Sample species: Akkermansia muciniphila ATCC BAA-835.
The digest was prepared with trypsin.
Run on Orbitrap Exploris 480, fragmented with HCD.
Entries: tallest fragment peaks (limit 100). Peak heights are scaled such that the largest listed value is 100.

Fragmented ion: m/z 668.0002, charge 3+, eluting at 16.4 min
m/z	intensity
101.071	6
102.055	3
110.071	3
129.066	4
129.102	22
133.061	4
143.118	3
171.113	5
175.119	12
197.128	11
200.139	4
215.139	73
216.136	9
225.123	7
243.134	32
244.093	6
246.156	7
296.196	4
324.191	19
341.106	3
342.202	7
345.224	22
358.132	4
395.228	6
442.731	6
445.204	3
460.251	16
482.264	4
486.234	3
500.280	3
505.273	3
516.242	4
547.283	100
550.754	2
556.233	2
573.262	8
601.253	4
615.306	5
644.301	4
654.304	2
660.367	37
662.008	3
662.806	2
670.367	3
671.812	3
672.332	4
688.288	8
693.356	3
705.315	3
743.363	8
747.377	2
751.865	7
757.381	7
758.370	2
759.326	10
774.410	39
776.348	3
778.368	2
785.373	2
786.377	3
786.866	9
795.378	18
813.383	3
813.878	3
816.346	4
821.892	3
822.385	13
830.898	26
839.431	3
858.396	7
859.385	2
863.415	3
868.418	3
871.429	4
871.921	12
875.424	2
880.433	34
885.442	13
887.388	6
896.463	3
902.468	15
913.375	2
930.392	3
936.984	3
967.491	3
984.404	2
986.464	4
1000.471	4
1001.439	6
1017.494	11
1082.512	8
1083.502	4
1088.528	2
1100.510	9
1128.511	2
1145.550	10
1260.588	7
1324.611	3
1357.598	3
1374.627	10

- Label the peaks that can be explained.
  547.28	y5
215.14	a2
774.41	y7
660.37	y6
880.43	y17^2+
243.13	b2
830.90	y16^2+
345.22	y3
324.19	b3-18
795.38	y15^2+
460.25	y4
902.47	y8
822.39	y16-17^2+
885.44	y8-17
175.12	y1
871.92	y17-17^2+
1017.49	y9
1145.55	y11
1374.63	y13
216.14	internal SK
786.87	y15-17^2+
1082.51	b11-18
757.38	y7-17
342.20	b3
246.16	y2
225.12	b2-18
1260.59	y12
751.87	y14^2+
101.07	imm Q
395.23	b4-18
244.09	internal DQ
442.73	y8-18^2+
171.11	internal VA
871.43	y17-18^2+
1083.50	b11-17
1000.47	y9-17
129.07	internal GA
482.26	b5-18
1324.61	b13-18
821.89	y16-18^2+
839.43	b8-18
445.20	internal SKND
967.49	b10-18
102.06	a1
786.38	y15-18^2+
143.12	internal VA-28
671.81	b13^2+
1357.60	y13-17
662.81	b13-18^2+
1088.53	y10

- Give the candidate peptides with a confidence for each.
  EIVASKNDGADQNISDVAR
Confidence in the match: confident, 99%
Other candidates: -